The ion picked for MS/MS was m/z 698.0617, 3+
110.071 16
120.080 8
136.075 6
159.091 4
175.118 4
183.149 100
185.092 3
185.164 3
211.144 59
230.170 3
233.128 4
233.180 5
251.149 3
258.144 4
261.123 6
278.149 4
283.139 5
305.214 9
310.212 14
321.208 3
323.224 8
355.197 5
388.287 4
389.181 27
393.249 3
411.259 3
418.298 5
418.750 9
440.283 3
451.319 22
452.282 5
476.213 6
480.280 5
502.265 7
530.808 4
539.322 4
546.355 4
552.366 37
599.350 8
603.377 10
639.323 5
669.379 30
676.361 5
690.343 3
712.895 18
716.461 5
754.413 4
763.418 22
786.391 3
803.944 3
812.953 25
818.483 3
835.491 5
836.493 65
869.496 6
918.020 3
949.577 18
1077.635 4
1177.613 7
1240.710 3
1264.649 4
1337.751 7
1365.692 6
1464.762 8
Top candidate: SGIPIVTSPYQIHFTK(+304.21)
Confidence: 0.99
Modified residues: a TMTpro tag on K16; Elemental formula: C92[13C]7H155N21[15N]2O26; Mass error: -2.7 ppm; Bond coverage: 11 of 15; Neutral mass: 2091.163 Da; Stretches of unproven order: S1-I3, P9-Y10, H13-F14
Assignments: 183.149 internal IP-CO, 836.493 y4, 211.144 internal IP, 552.366 y2, 669.379 y8++, 389.181 internal PYQ, 812.953 y11++, 451.319 y1, 763.418 y10++, 949.577 y5, 712.895 y9++, 110.071 immonium H, 310.212 internal PIV, 418.750 y4++, 305.214 whole tag, 120.080 immonium F, 502.265 internal PYQI, 1337.751 y8, 476.213 internal SPYQ, 136.075 immonium Y, 869.496 y12++, 261.123 internal PY, 639.323 internal PYQIH, 355.197 b4, 754.413 y10-H2O++, 258.144 b3, 233.128 internal PY-CO, 539.322 y6++, 530.808 y6-NH3++, 1077.635 y6, 786.391 internal PYQIHF, 803.944 y11-H2O++, 918.020 y13++, 251.149 internal IH, 411.259 internal PIVT, 818.483 y4-H2O, 185.092 internal SP

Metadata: The sample under study is from Homo sapiens. The enzyme used for digestion was trypsin. MS2 spectra: HCD, acquired on Orbitrap Exploris 480.